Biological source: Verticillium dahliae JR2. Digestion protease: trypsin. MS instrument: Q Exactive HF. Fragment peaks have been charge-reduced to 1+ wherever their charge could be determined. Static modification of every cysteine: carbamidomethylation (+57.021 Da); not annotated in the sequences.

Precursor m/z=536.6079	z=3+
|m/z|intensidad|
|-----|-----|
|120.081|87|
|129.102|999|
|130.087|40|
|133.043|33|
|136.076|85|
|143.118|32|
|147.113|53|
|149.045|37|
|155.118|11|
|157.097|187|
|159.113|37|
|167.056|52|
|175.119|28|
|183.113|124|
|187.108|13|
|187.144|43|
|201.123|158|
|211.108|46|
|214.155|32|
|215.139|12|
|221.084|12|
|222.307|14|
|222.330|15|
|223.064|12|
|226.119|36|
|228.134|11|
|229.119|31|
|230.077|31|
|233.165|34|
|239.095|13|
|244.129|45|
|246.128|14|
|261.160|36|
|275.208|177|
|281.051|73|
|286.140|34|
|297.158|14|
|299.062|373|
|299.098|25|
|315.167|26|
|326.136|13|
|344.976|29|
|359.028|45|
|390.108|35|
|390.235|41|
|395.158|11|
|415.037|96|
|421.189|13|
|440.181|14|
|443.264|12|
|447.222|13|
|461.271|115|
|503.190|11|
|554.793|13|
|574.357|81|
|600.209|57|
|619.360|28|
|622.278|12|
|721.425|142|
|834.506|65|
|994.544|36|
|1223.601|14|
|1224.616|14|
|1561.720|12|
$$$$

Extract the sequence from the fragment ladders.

Since the precursor at m/z 536.6079 has charge 3+, its neutral mass is 1606.802 Da.

The y series goes from the C-terminus, and its starting value is water plus a proton (19.018):
y1 147.113: +128.095 = K
y2 275.208: +128.095 = K
y3 390.235: +115.027 = D
y4 461.271: +71.036 = A
y5 574.357: +113.086 = L/I
y6 721.425: +147.068 = F
y7 834.506: +113.081 = L/I
y8 994.544: +160.038 = C(+57.02)
y10 1223.601: +229.057 = a gap that may be D + N (this step gives no order)
From the last y ion up to MH+: 384.21 = an unresolved gap

b ladder, read from the N-terminal end, beginning with a proton (1.007):
b? 157.097: +156.090 = a gap that may be R, or G + V (this step gives no order)
b? 286.140: +129.043 = E

The complement of y 1223.601 lies 99.08 from b 286.140: V

What the steps support is [gap 156.090]EV[gap 229.057]CLFLADKK; they leave the rest open. I and L are not distinguished.

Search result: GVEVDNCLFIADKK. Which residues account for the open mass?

156.090 = GV (calculated 156.090)
229.057 = DN (calculated 229.070)
Total: 1606.802 Da calculated, 1606.802 Da from the precursor.

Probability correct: 0.99
What each peak is:
y1 +K	147.113
y2 +K	275.208
y3 +D	390.235
y4 +A	461.271
y5 +I	574.357
y6 +F	721.425
y7 +L	834.506
y8 +C	994.544
y9^2+ +N	554.793
y10 +D	1223.601
b2 +GV	157.097
b3 +E	286.140
y1-NH3	130.087
y3-NH3^2+	187.108
y4-H2O	443.264
a2	129.102
int VE-CO	201.123
int VE-H2O	211.108
int VE	229.119
int DN	230.077
int LF-CO	233.165
int DK	244.129
int LF	261.160
int ADK	315.167
int DNC	390.108
int CLF	421.189
int FIAD	447.222
int DNCL	503.190
imm(F)	120.081
imm(C(cam))	133.043